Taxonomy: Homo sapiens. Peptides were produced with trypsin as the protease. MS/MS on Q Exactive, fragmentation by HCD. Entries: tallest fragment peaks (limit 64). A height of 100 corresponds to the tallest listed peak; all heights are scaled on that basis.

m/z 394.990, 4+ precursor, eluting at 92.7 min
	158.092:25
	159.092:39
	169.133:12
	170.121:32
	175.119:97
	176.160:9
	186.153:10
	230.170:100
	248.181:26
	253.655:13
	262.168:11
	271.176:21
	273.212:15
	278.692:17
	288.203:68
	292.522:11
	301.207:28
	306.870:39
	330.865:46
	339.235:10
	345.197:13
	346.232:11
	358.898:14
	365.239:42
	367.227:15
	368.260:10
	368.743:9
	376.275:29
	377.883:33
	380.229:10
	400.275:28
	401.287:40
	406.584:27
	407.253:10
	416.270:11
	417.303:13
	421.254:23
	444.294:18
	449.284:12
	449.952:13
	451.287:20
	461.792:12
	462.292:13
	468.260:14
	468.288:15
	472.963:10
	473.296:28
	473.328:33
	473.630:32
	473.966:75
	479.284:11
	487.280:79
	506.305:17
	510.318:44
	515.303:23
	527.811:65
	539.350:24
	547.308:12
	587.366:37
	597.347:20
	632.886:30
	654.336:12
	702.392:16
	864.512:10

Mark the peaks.
| m/z | ion |
|---|---|
| 175.119 | y1 |
| 288.203 | y2 |
| 401.287 | y3 |
| 587.366 | y4 |
| 702.392 | y5 |
| 479.284 | y7++ |
| 527.811 | y8++ |
| 367.227 | b1 |
| 262.168 | b2++ |
| 292.522 | b5+++ |
| 330.865 | b6+++ |
| 158.092 | y1-NH3 |
| 271.176 | y2-NH3 |
| 597.347 | y9-NH3++ |
| 506.305 | b2-NH3 |
| 253.655 | b2-NH3++ |
| 487.280 | b6-NH3++ |
| 339.235 | a1 |
| 468.260 | PVRD internal |
| 654.336 | PVRDW internal |
| 159.092 | imm W |
| 230.170 | tag ion |

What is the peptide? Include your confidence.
{"[TMT6plex]-HRPVRDWILR": 0.99}

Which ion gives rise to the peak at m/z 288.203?
The m/z 288.203 peak is y2, meaning the last 2 residues (LR), charge 1+.